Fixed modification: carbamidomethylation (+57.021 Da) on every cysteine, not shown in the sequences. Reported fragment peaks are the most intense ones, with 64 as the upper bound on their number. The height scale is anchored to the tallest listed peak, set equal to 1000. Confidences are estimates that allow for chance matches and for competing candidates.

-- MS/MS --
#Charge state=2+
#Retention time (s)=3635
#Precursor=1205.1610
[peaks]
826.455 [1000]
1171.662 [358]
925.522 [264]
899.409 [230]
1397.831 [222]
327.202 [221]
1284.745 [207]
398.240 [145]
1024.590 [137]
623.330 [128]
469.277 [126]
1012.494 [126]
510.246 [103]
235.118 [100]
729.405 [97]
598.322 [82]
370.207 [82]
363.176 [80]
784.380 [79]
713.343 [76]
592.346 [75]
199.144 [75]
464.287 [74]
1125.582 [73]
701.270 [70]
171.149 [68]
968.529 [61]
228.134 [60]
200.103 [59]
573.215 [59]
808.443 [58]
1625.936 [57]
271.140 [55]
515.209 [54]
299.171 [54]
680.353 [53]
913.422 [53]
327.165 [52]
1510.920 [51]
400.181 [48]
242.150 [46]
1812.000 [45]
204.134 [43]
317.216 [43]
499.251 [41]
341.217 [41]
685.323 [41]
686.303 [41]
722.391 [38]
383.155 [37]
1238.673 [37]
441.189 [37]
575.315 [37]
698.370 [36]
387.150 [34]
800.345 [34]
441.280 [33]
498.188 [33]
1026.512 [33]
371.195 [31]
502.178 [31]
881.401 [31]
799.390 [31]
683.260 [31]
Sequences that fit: {"VVQAAEDADILIFVVPHQFIGK": "99%"}
Modifications: none; Calculated mass: 2408.3104 Da; Explained intensity: 83%; Bond coverage: 19 of 21; Source protein: Glycerol-3-phosphate dehydrogenase [NAD(+)], cytoplasmic (GPD1, P21695); Taxon: Homo sapiens; Residues whose order the peaks leave open: G21-K22
Peak annotations: 826.455 is y7; 1171.662 is y10; 925.522 is y8; 899.409 is b9; 1397.831 is y12; 327.202 is b3; 1284.745 is y11; 398.240 is b4; 1024.590 is y9; 623.330 is internal PHQFI; 469.277 is b5; 1012.494 is b10; 510.246 is internal PHQF; 235.118 is internal PH; 729.405 is y6; 598.322 is b6; 370.207 is internal VQAA; 363.176 is internal PHQ; 784.380 is b8; 713.343 is b7; 592.346 is y5; 199.144 is b2; 464.287 is y4; 1125.582 is b11; 171.149 is a2; 228.134 is internal VQ; 200.103 is internal QA; 1625.936 is y14; 271.140 is internal QAA; 299.171 is internal VQA; 680.353 is internal PHQFIG; 1510.920 is y13; 400.181 is internal QAAE; 1812.000 is y16; 204.134 is y2; 317.216 is y3; 1238.673 is b12; 575.315 is y5-17; 387.150 is internal AAED; 441.280 is a5; 881.401 is b9-18

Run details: Material from Homo sapiens was analysed. Fragmentation was done with HCD.